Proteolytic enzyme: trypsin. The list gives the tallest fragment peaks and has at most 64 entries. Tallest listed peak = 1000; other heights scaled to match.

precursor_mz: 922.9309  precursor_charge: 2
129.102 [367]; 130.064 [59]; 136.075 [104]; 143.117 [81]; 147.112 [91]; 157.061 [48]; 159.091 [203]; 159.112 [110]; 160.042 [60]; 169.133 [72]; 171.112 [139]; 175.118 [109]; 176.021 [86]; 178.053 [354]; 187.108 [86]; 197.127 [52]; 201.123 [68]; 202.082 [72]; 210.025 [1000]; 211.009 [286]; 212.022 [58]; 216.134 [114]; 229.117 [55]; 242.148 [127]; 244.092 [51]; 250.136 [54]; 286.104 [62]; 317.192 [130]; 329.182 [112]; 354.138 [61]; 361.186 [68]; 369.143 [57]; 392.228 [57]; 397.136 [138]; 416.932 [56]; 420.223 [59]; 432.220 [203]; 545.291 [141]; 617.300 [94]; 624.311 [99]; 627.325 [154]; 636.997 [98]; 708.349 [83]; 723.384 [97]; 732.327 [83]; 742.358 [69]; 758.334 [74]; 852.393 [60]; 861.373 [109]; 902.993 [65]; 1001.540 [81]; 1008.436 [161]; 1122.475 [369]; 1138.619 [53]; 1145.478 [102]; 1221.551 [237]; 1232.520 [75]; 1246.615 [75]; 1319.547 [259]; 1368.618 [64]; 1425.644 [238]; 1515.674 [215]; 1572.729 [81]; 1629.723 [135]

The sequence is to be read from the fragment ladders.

The 2+ precursor ion, m/z 922.9309, has neutral mass 1843.847 Da.

From the C-terminus, the y series, with water plus one proton (19.018) as its origin:
y1 175.118: +156.100 = R
y3 317.192: +142.074 = maybe A + A
y4 432.220: +115.028 = D
y? 732.327: +300.107 = a mass that would fit H + Y, or N + W
y? 861.373: +129.046 = E
y? 1008.436: +147.063 = F
y? 1122.475: +114.039 = N
y? 1221.551: +99.076 = V
y? 1368.618: +147.067 = F
y? 1425.644: +57.026 = G
y? 1572.729: +147.085 = F
What is left from the last y ion to MH+: 272.13 = a gap that this step does not resolve

b series | from N-terminus | start H+ (1.007):
b2 216.134: +215.127 = a mass that would fit K + S
b4 420.223: +204.089 = a mass that would fit F + G
b6 624.311: +204.088 = a mass that would fit F + G
b7 723.384: +99.073 = V

Across the two ladders, b 216.134 to the complement of y 1572.729: 57.00 = G

Putting the steps together: <gap 215.127>GFGFVNFE<gap 300.107>D<gap 142.074>R. This is not a full sequence.

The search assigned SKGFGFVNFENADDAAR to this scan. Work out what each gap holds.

The gap of 215.127 is SK, calculated 215.127.
The gap of 300.107 is NAD, calculated 300.107.
The gap of 142.074 is AA, calculated 142.074.
The whole peptide comes to 1843.849 Da, against 1843.847 measured.

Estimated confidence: 99%
Annotation: y1+ (175.118), y3+ (317.192), y4+ (432.220), y7+ (732.327), y8+ (861.373), y9+ (1008.436), y10+ (1122.475), y11+ (1221.551), y12+ (1368.618), y13+ (1425.644), y14+ (1572.729), y15+ (1629.723), b2+ (216.134), b4+ (420.223), b6+ (624.311), b7+ (723.384), a4+ (392.228), internal-FVN (361.186)